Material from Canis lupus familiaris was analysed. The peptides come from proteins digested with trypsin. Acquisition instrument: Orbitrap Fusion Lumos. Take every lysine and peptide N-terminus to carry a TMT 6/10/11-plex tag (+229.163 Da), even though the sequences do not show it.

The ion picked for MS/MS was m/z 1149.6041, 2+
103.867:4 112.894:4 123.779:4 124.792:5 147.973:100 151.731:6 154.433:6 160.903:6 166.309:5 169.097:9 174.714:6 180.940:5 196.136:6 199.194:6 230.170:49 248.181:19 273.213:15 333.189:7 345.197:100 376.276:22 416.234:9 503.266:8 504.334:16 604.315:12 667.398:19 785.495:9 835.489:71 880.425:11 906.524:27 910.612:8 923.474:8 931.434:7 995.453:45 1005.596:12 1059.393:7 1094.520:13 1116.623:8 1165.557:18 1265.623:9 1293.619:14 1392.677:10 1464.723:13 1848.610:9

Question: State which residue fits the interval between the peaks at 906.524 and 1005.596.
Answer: Observed difference: 99.072. Matching residue: valine (V). Residue mass: 99.068.

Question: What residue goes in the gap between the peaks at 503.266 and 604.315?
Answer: The gap equals 101.049 and corresponds to threonine (T), which has a residue mass of 101.048.

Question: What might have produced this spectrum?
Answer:
  N(deam)ASTFEDVAQVAPAYQK 0.99

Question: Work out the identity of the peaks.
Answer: 376.276 (y(1)), 504.334 (y(2)), 667.398 (y(3)), 835.489 (y(5)), 906.524 (y(6)), 1005.596 (y(7)), 345.197 (b(1)), 416.234 (b(2)), 503.266 (b(3)), 604.315 (b(4)), 880.425 (b(6)), 995.453 (b(7)), 1094.520 (b(8)), 1165.557 (b(9)), 1293.619 (b(10)), 1392.677 (b(11)), 1116.623 (y(8)-NH3), 1265.623 (a(10)), 169.097 (int(AP)), 230.170 (cleaved tag)

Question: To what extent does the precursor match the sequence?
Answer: The deviation from the calculated m/z of 1149.6045 is -0.4 ppm.